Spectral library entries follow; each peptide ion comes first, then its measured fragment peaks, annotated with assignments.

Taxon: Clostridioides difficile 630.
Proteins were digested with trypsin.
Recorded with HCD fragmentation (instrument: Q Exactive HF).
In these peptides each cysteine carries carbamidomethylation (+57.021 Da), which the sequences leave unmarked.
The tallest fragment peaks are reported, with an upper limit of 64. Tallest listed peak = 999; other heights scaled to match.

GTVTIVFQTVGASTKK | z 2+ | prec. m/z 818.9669
110.0719 61
129.1025 356 y1-H2O
130.0870 204 y1-NH3
136.0757 49
147.1130 255 y1
173.1287 34 int(TV-CO)
183.1131 61 int(TV-H2O)
187.1448 142 int(TI-CO)
200.1397 37
201.1225 173 int(TV)
215.1398 153 int(TI)
218.1505 205
227.1027 50
230.1509 51 a3
240.1342 269 b3-H2O
256.1656 105
258.1455 52 b3
275.2076 38 y2
296.1978 91 int(VTI-H2O)
305.9743 94
314.1716 34
314.2097 45 int(VTI)
315.1674 41 int(VGAS)
323.1723 57
331.2346 106
337.1889 45
341.1823 541 b4-H2O
355.1997 44
356.1473 114
359.1928 310 b4
426.2740 46
436.2563 265
454.2678 369 b5-H2O
463.2905 134 y4
472.2767 120 b5
534.3175 41
535.3267 143
553.3340 100 b6-H2O
558.3684 36
573.2494 42
591.3458 303 y6
634.8502 42
690.4099 272 y7
690.8900 159
763.4152 39
791.4675 315 y8
809.4754 35
872.5255 38
902.4885 188 y9-NH3
919.5225 256 y9
944.5546 102
1048.5861 44 y10-H2O
1049.5652 42 y10-NH3
1050.5431 34
1066.5918 999 y10
1078.5686 58
1081.6178 115
1165.6588 958 y11
1191.6245 43
1192.6155 175
1267.6901 101
1278.7405 243 y12
1305.7001 128
1379.7861 136 y13
Assignment confidence: firm